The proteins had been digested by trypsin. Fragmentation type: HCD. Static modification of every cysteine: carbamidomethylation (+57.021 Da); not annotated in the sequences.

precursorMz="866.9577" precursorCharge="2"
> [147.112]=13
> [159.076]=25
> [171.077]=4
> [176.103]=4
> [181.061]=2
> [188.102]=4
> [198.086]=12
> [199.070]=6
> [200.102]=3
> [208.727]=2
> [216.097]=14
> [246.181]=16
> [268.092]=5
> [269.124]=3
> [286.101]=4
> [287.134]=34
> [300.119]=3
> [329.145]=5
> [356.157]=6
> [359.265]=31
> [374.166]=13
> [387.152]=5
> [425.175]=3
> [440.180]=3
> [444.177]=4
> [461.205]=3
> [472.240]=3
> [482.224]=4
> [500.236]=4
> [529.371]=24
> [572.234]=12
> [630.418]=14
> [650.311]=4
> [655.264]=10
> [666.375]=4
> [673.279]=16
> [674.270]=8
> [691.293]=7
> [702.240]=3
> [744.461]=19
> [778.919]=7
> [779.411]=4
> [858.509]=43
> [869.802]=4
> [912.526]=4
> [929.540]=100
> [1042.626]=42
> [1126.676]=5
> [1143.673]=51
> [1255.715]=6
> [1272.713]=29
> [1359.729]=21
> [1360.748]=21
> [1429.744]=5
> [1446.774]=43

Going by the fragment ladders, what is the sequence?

The precursor, m/z 866.9577 with charge state 2+, has neutral mass 1731.901 Da.

Stepping through the y ions from the C-terminus, beginning from water plus a proton (19.018):
y1 147.112: +128.094 = K
y2 246.181: +99.069 = V
y3 359.265: +113.084 = L/I
y5 529.371: +170.106 = a gap consistent with A + V, or G + L/I
y6 630.418: +101.047 = T
y7 744.461: +114.043 = N
y8 858.509: +114.048 = N
y9 929.540: +71.031 = A
y10 1042.626: +113.086 = L/I
y11 1143.673: +101.047 = T
y12 1272.713: +129.040 = E
y14 1446.774: +174.061 = a gap consistent with S + S
Whole peptide (MH+) minus the last y ion: 286.13 = a gap, left open

b series, N-terminal end first, starting from the mass of a proton (1.007):
b2 159.076: +158.069 = a gap consistent with A + S, or G + T
b3 287.134: +128.058 = Q
b4 374.166: +87.032 = S
b 691.293: +317.127 = a gap consistent with M + W

Given the precursor mass, the b ion at 374.166 and the y ion at 1272.713 break bonds that are 87.04 apart: S

That gives (158.069 Da)QSSETLANNT(170.106 Da)LVK; these steps do not settle the rest. Mass does not tell L from I, so L stands for either.

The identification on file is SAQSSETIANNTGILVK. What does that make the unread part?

158.069 Da is SA, whose residues add up to 158.069.
170.106 Da is GI, whose residues add up to 170.106.
Its calculated mass is 1731.900 Da, and the precursor gives 1731.901.

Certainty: 99%
Explained peaks: 147.11 [y1], 246.18 [y2], 359.27 [y3], 529.37 [y5], 630.42 [y6], 744.46 [y7], 858.51 [y8], 929.54 [y9], 1042.63 [y10], 1143.67 [y11], 1272.71 [y12], 1446.77 [y14], 159.08 [b2], 287.13 [b3], 374.17 [b4], 691.29 [b7], 1429.74 [y14-NH3], 778.92 [y15-H2O++], 779.41 [y15-NH3++], 269.12 [b3-H2O], 356.16 [b4-H2O], 444.18 [b5-NH3], 572.23 [b6-H2O], 673.28 [b7-H2O], 188.10 [int QS-CO], 198.09 [int QS-H2O], 200.10 [int AQ], 216.10 [int QS]